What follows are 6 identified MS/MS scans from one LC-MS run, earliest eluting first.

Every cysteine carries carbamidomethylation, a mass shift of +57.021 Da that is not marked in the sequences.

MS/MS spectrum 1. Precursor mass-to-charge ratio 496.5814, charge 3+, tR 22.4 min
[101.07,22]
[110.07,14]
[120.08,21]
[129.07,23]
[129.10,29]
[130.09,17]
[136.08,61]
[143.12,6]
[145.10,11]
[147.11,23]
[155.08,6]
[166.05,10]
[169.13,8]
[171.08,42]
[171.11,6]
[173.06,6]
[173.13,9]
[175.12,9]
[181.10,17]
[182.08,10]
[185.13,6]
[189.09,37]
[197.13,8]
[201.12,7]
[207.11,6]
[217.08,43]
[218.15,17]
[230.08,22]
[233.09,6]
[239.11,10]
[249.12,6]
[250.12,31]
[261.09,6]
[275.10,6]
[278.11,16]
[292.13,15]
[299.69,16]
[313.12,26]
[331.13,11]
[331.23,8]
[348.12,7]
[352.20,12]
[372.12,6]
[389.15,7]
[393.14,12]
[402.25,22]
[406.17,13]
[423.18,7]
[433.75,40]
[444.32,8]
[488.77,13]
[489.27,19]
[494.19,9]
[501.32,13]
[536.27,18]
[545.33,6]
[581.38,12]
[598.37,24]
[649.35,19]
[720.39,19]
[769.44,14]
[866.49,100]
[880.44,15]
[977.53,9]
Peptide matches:
  TDNYQPGMHLLAK, probability 0.99
Explained peaks:
[101.07,22] <imm(Q)>
[110.07,14] <imm(H)>
[120.08,21] <unknown>
[129.07,23] <unknown>
[129.10,29] <y1-H2O>
[130.09,17] <y1-NH3>
[136.08,61] <imm(Y)>
[143.12,6] <unknown>
[145.10,11] <unknown>
[147.11,23] <y1>
[155.08,6] <internal PG>
[166.05,10] <unknown>
[169.13,8] <unknown>
[171.08,42] <unknown>
[171.11,6] <unknown>
[173.06,6] <unknown>
[173.13,9] <unknown>
[175.12,9] <unknown>
[181.10,17] <unknown>
[182.08,10] <unknown>
[185.13,6] <internal LA>
[189.09,37] <a2>
[197.13,8] <unknown>
[201.12,7] <y2-NH3>
[207.11,6] <unknown>
[217.08,43] <b2>
[218.15,17] <y2>
[230.08,22] <internal DN>
[233.09,6] <unknown>
[239.11,10] <unknown>
[249.12,6] <unknown>
[250.12,31] <internal NY-CO>
[261.09,6] <unknown>
[275.10,6] <unknown>
[278.11,16] <internal NY>
[292.13,15] <internal YQ>
[299.69,16] <unknown>
[313.12,26] <unknown>
[331.13,11] <b3>
[331.23,8] <y3>
[348.12,7] <unknown>
[352.20,12] <unknown>
[372.12,6] <unknown>
[389.15,7] <unknown>
[393.14,12] <internal DNY>
[402.25,22] <unknown>
[406.17,13] <internal NYQ>
[423.18,7] <internal PGMH>
[433.75,40] <y8++>
[444.32,8] <y4>
[488.77,13] <unknown>
[489.27,19] <y9-NH3++>
[494.19,9] <b4>
[501.32,13] <unknown>
[536.27,18] <internal PGMHL>
[545.33,6] <unknown>
[581.38,12] <y5>
[598.37,24] <unknown>
[649.35,19] <internal PGMHLL>
[720.39,19] <unknown>
[769.44,14] <y7>
[866.49,100] <y8>
[880.44,15] <unknown>
[977.53,9] <y9-NH3>

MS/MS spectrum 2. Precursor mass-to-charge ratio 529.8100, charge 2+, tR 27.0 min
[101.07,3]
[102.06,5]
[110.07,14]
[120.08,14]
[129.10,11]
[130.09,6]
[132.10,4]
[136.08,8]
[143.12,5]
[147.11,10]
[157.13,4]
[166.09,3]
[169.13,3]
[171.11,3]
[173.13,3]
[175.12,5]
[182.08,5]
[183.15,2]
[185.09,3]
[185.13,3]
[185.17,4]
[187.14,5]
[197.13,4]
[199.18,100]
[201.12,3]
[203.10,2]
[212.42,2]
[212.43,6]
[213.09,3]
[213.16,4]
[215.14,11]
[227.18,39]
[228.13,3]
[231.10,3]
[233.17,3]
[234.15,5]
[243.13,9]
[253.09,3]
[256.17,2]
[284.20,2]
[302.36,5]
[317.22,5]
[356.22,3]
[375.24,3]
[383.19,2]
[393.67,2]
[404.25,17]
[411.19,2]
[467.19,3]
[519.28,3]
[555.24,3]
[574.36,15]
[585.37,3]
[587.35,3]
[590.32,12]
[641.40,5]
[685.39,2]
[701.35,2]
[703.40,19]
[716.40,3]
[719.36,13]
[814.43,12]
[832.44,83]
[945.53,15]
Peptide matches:
  LLEEGLSGIK, probability 0.99
Explained peaks:
[101.07,3] <unknown>
[102.06,5] <imm(E)>
[110.07,14] <unknown>
[120.08,14] <unknown>
[129.10,11] <y1-H2O>
[130.09,6] <y1-NH3>
[132.10,4] <unknown>
[136.08,8] <unknown>
[143.12,5] <internal GL-CO>
[147.11,10] <y1>
[157.13,4] <unknown>
[166.09,3] <unknown>
[169.13,3] <unknown>
[171.11,3] <internal GL>
[173.13,3] <internal LS-CO>
[175.12,5] <unknown>
[182.08,5] <unknown>
[183.15,2] <unknown>
[185.09,3] <unknown>
[185.13,3] <unknown>
[185.17,4] <unknown>
[187.14,5] <unknown>
[197.13,4] <unknown>
[199.18,100] <a2>
[201.12,3] <internal LS>
[203.10,2] <unknown>
[212.42,2] <unknown>
[212.43,6] <unknown>
[213.09,3] <unknown>
[213.16,4] <unknown>
[215.14,11] <internal LE-CO>
[227.18,39] <b2>
[228.13,3] <unknown>
[231.10,3] <unknown>
[233.17,3] <unknown>
[234.15,5] <unknown>
[243.13,9] <internal LE>
[253.09,3] <unknown>
[256.17,2] <unknown>
[284.20,2] <unknown>
[302.36,5] <unknown>
[317.22,5] <y3>
[356.22,3] <b3>
[375.24,3] <unknown>
[383.19,2] <unknown>
[393.67,2] <unknown>
[404.25,17] <y4>
[411.19,2] <unknown>
[467.19,3] <unknown>
[519.28,3] <unknown>
[555.24,3] <unknown>
[574.36,15] <y6>
[585.37,3] <unknown>
[587.35,3] <unknown>
[590.32,12] <unknown>
[641.40,5] <unknown>
[685.39,2] <y7-H2O>
[701.35,2] <unknown>
[703.40,19] <y7>
[716.40,3] <unknown>
[719.36,13] <unknown>
[814.43,12] <y8-H2O>
[832.44,83] <y8>
[945.53,15] <y9>

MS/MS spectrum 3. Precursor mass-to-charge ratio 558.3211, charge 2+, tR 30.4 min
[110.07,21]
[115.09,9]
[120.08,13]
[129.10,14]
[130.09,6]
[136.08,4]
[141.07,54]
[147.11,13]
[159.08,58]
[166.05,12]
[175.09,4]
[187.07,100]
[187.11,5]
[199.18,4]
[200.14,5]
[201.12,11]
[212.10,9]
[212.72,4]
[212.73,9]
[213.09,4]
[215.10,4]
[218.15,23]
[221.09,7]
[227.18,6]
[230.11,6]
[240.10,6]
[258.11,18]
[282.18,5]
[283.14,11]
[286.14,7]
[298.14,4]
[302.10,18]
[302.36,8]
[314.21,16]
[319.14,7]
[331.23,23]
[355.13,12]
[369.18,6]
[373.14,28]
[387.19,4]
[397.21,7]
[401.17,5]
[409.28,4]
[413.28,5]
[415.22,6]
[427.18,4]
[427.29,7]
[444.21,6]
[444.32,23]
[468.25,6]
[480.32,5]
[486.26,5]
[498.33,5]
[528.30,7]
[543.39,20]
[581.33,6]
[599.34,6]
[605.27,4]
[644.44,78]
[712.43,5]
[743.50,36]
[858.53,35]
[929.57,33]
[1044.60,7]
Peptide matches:
  ADADVTVLLAK, probability 0.99
Explained peaks:
[110.07,21] <unknown>
[115.09,9] <unknown>
[120.08,13] <unknown>
[129.10,14] <y1-H2O>
[130.09,6] <y1-NH3>
[136.08,4] <unknown>
[141.07,54] <unknown>
[147.11,13] <y1>
[159.08,58] <a2>
[166.05,12] <unknown>
[175.09,4] <unknown>
[187.07,100] <b2>
[187.11,5] <internal DV-CO>
[199.18,4] <internal LL-CO>
[200.14,5] <y2-H2O>
[201.12,11] <y2-NH3>
[212.10,9] <unknown>
[212.72,4] <unknown>
[212.73,9] <unknown>
[213.09,4] <unknown>
[215.10,4] <internal DV>
[218.15,23] <y2>
[221.09,7] <unknown>
[227.18,6] <internal LL>
[230.11,6] <a3>
[240.10,6] <b3-H2O>
[258.11,18] <b3>
[282.18,5] <unknown>
[283.14,11] <unknown>
[286.14,7] <internal ADV>
[298.14,4] <unknown>
[302.10,18] <internal DAD>
[302.36,8] <unknown>
[314.21,16] <y3-NH3>
[319.14,7] <unknown>
[331.23,23] <y3>
[355.13,12] <b4-H2O>
[369.18,6] <unknown>
[373.14,28] <b4>
[387.19,4] <internal ADVT>
[397.21,7] <unknown>
[401.17,5] <internal DADV>
[409.28,4] <unknown>
[413.28,5] <internal VTVL>
[415.22,6] <internal DVTV>
[427.18,4] <unknown>
[427.29,7] <y4-NH3>
[444.21,6] <unknown>
[444.32,23] <y4>
[468.25,6] <unknown>
[480.32,5] <unknown>
[486.26,5] <unknown>
[498.33,5] <unknown>
[528.30,7] <unknown>
[543.39,20] <y5>
[581.33,6] <unknown>
[599.34,6] <unknown>
[605.27,4] <unknown>
[644.44,78] <y6>
[712.43,5] <unknown>
[743.50,36] <y7>
[858.53,35] <y8>
[929.57,33] <y9>
[1044.60,7] <y10>

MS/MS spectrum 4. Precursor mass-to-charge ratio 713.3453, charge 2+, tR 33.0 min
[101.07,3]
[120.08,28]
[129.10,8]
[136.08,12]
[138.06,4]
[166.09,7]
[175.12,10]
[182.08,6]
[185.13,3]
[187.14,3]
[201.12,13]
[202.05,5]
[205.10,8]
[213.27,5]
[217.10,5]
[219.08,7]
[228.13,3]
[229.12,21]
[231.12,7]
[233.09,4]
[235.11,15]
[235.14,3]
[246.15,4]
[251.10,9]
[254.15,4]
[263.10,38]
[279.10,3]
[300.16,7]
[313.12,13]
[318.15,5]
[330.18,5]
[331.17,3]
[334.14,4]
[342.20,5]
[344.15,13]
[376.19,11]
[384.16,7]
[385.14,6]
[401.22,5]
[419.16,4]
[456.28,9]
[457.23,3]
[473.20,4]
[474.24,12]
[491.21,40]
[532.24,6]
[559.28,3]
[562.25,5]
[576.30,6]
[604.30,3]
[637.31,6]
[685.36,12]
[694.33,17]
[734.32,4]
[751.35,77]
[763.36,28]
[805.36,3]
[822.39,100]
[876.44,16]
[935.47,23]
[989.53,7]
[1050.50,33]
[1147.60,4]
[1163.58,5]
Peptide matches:
  FDIDIAGGYGQNR, probability 0.99
Explained peaks:
[101.07,3] <imm(Q)>
[120.08,28] <imm(F)>
[129.10,8] <unknown>
[136.08,12] <imm(Y)>
[138.06,4] <unknown>
[166.09,7] <unknown>
[175.12,10] <y1>
[182.08,6] <unknown>
[185.13,3] <internal IA>
[187.14,3] <unknown>
[201.12,13] <internal DI-CO>
[202.05,5] <unknown>
[205.10,8] <unknown>
[213.27,5] <unknown>
[217.10,5] <unknown>
[219.08,7] <unknown>
[228.13,3] <unknown>
[229.12,21] <internal DI>
[231.12,7] <unknown>
[233.09,4] <unknown>
[235.11,15] <a2>
[235.14,3] <unknown>
[246.15,4] <unknown>
[251.10,9] <unknown>
[254.15,4] <unknown>
[263.10,38] <b2>
[279.10,3] <unknown>
[300.16,7] <internal DIA>
[313.12,13] <unknown>
[318.15,5] <unknown>
[330.18,5] <unknown>
[331.17,3] <unknown>
[334.14,4] <unknown>
[342.20,5] <internal IDI>
[344.15,13] <internal DID>
[376.19,11] <b3>
[384.16,7] <unknown>
[385.14,6] <unknown>
[401.22,5] <unknown>
[419.16,4] <unknown>
[456.28,9] <unknown>
[457.23,3] <internal DIDI>
[473.20,4] <b4-H2O>
[474.24,12] <y4>
[491.21,40] <b4>
[532.24,6] <unknown>
[559.28,3] <unknown>
[562.25,5] <unknown>
[576.30,6] <a5>
[604.30,3] <b5>
[637.31,6] <y5>
[685.36,12] <unknown>
[694.33,17] <y6>
[734.32,4] <y7-NH3>
[751.35,77] <y7>
[763.36,28] <unknown>
[805.36,3] <y8-NH3>
[822.39,100] <y8>
[876.44,16] <unknown>
[935.47,23] <y9>
[989.53,7] <unknown>
[1050.50,33] <y10>
[1147.60,4] <unknown>
[1163.58,5] <y11>

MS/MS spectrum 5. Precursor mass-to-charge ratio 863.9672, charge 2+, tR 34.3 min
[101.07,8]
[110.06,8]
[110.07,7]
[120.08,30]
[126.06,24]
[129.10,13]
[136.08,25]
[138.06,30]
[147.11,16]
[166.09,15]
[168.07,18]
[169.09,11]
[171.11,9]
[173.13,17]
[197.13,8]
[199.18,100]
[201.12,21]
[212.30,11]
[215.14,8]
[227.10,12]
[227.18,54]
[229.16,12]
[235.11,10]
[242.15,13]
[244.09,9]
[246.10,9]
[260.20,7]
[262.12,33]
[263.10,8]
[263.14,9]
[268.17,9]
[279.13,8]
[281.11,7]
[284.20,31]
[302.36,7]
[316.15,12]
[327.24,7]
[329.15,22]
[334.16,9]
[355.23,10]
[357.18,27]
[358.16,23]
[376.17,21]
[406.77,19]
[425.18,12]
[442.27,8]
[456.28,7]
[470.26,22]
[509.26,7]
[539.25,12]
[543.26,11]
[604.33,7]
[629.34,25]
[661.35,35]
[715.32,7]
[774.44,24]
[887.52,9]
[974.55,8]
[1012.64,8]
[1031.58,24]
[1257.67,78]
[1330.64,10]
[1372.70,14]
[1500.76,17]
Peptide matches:
  IIGADPEGSILGGGTEIK, probability 0.99
Explained peaks:
[101.07,8] <unknown>
[110.06,8] <unknown>
[110.07,7] <unknown>
[120.08,30] <unknown>
[126.06,24] <unknown>
[129.10,13] <y1-H2O>
[136.08,25] <unknown>
[138.06,30] <unknown>
[147.11,16] <y1>
[166.09,15] <unknown>
[168.07,18] <unknown>
[169.09,11] <unknown>
[171.11,9] <internal IG>
[173.13,17] <internal SI-CO>
[197.13,8] <unknown>
[199.18,100] <a2>
[201.12,21] <internal SI>
[212.30,11] <unknown>
[215.14,8] <unknown>
[227.10,12] <internal PE>
[227.18,54] <b2>
[229.16,12] <unknown>
[235.11,10] <unknown>
[242.15,13] <internal IGA>
[244.09,9] <internal GAD>
[246.10,9] <unknown>
[260.20,7] <y2>
[262.12,33] <unknown>
[263.10,8] <unknown>
[263.14,9] <unknown>
[268.17,9] <unknown>
[279.13,8] <unknown>
[281.11,7] <unknown>
[284.20,31] <b3>
[302.36,7] <unknown>
[316.15,12] <unknown>
[327.24,7] <a4>
[329.15,22] <unknown>
[334.16,9] <unknown>
[355.23,10] <b4>
[357.18,27] <internal IGAD>
[358.16,23] <unknown>
[376.17,21] <unknown>
[406.77,19] <unknown>
[425.18,12] <unknown>
[442.27,8] <a5>
[456.28,7] <unknown>
[470.26,22] <b5>
[509.26,7] <unknown>
[539.25,12] <unknown>
[543.26,11] <unknown>
[604.33,7] <y6>
[629.34,25] <y13++>
[661.35,35] <y7>
[715.32,7] <unknown>
[774.44,24] <y8>
[887.52,9] <y9>
[974.55,8] <y10>
[1012.64,8] <unknown>
[1031.58,24] <y11>
[1257.67,78] <y13>
[1330.64,10] <unknown>
[1372.70,14] <y14>
[1500.76,17] <y16>

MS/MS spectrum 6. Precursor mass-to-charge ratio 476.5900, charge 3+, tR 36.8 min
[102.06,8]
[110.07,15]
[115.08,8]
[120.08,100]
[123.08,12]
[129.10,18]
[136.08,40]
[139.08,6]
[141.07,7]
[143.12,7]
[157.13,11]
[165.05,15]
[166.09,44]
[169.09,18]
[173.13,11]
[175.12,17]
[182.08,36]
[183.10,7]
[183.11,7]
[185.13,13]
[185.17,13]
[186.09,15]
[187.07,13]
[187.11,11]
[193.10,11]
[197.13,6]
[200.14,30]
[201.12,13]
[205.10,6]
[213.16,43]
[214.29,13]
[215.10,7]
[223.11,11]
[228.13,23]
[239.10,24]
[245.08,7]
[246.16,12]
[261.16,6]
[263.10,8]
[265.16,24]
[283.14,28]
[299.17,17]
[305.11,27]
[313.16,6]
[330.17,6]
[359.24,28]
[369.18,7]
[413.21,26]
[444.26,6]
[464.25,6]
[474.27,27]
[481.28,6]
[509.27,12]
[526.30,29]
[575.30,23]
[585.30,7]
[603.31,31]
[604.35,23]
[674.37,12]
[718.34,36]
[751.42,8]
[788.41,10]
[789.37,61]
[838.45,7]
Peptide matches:
  NLGQLIADEDLAR, probability 0.99
Explained peaks:
[102.06,8] <imm(E)>
[110.07,15] <unknown>
[115.08,8] <unknown>
[120.08,100] <unknown>
[123.08,12] <unknown>
[129.10,18] <unknown>
[136.08,40] <unknown>
[139.08,6] <unknown>
[141.07,7] <unknown>
[143.12,7] <unknown>
[157.13,11] <unknown>
[165.05,15] <unknown>
[166.09,44] <unknown>
[169.09,18] <unknown>
[173.13,11] <unknown>
[175.12,17] <y1>
[182.08,36] <unknown>
[183.10,7] <unknown>
[183.11,7] <unknown>
[185.13,13] <unknown>
[185.17,13] <unknown>
[186.09,15] <unknown>
[187.07,13] <unknown>
[187.11,11] <unknown>
[193.10,11] <unknown>
[197.13,6] <unknown>
[200.14,30] <a2>
[201.12,13] <unknown>
[205.10,6] <unknown>
[213.16,43] <unknown>
[214.29,13] <unknown>
[215.10,7] <unknown>
[223.11,11] <unknown>
[228.13,23] <b2>
[239.10,24] <unknown>
[245.08,7] <unknown>
[246.16,12] <y2>
[261.16,6] <unknown>
[263.10,8] <unknown>
[265.16,24] <unknown>
[283.14,28] <unknown>
[299.17,17] <internal LGQ>
[305.11,27] <unknown>
[313.16,6] <unknown>
[330.17,6] <unknown>
[359.24,28] <y3>
[369.18,7] <unknown>
[413.21,26] <b4>
[444.26,6] <unknown>
[464.25,6] <unknown>
[474.27,27] <y4>
[481.28,6] <unknown>
[509.27,12] <b5-NH3>
[526.30,29] <b5>
[575.30,23] <unknown>
[585.30,7] <y5-H2O>
[603.31,31] <y5>
[604.35,23] <unknown>
[674.37,12] <unknown>
[718.34,36] <y6>
[751.42,8] <unknown>
[788.41,10] <unknown>
[789.37,61] <y7>
[838.45,7] <unknown>

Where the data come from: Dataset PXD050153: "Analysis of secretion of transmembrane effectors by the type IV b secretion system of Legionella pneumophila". The material is from Legionella pneumophila. Digestion enzyme: trypsin. Fragmentation was carried out by HCD, with Q Exactive as the instrument.